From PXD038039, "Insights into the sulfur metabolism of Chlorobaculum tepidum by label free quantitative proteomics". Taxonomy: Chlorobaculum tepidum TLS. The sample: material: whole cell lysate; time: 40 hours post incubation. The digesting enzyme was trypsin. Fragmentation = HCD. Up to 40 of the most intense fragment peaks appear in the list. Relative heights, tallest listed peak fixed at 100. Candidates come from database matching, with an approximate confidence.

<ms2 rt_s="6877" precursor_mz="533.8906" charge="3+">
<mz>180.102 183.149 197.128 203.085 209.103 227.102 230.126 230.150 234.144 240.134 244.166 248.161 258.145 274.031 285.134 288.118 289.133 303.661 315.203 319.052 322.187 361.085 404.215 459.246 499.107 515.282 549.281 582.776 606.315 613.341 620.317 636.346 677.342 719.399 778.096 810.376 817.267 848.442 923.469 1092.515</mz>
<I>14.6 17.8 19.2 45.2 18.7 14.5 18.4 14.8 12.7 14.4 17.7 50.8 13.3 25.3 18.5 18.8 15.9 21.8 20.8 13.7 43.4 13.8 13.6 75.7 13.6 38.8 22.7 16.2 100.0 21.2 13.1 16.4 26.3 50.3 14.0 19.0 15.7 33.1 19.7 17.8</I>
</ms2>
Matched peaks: y2 = 322.187; y3 = 459.246; y3²⁺ = 230.126; y4 = 606.315; y4²⁺ = 303.661; y5 = 719.399; y6 = 848.442; y8 = 1092.515; b7-CH4SO = 817.267
Rank 1: M[Oxidation]MNDDEELFHFR [0.55] / MM[Oxidation]NDDEELFHFR [0.45]
Positional isomers that this scan does not fully resolve.
Source protein: DNA mismatch repair protein MutL (mutL, Q8KAX3) | Residues: 189-200 | Protein's organism: Chlorobaculum tepidum